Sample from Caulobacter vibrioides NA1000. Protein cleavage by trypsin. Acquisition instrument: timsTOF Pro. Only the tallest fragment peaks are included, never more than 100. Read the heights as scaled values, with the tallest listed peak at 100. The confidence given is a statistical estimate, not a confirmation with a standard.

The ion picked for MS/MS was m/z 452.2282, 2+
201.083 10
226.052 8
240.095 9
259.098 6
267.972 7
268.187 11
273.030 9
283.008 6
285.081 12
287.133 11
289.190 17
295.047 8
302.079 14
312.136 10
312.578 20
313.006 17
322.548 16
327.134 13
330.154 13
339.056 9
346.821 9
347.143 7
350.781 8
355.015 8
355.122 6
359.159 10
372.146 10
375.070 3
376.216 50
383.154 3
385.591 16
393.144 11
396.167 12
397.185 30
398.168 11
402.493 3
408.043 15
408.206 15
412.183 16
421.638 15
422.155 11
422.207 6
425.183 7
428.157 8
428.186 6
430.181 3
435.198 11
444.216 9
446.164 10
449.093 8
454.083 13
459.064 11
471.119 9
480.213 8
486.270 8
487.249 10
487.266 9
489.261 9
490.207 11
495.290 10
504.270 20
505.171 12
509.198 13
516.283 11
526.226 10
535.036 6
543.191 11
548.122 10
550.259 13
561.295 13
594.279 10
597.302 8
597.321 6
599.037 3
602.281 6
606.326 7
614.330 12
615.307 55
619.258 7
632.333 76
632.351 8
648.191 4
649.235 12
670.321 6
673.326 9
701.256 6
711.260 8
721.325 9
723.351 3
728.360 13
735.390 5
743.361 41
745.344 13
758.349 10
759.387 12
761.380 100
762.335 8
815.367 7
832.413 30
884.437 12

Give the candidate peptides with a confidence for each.
AAEQQSAAK (99%)

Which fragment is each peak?
287.13 is int QSA, 289.19 is y3, 376.22 is y4, 383.15 is b4-NH3, 408.21 is y8-NH3²⁺, 486.27 is y5-H2O, 487.25 is y5-NH3, 504.27 is y5, 614.33 is y6-H2O, 615.31 is y6-NH3, 632.33 is y6, 743.36 is y7-H2O, 761.38 is y7, 832.41 is y8

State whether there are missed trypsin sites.
Missed sites: 0.

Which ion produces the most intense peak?
The ion y7 accounts for m/z 761.380: the last 7 residues (EQQSAAK), charge 1+.

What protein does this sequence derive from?
Membrane protein insertase YidC (yidC, B8H1E8), residues 43 to 51.

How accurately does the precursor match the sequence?
Against the calculated m/z of 452.2302, the error is -4.3 ppm.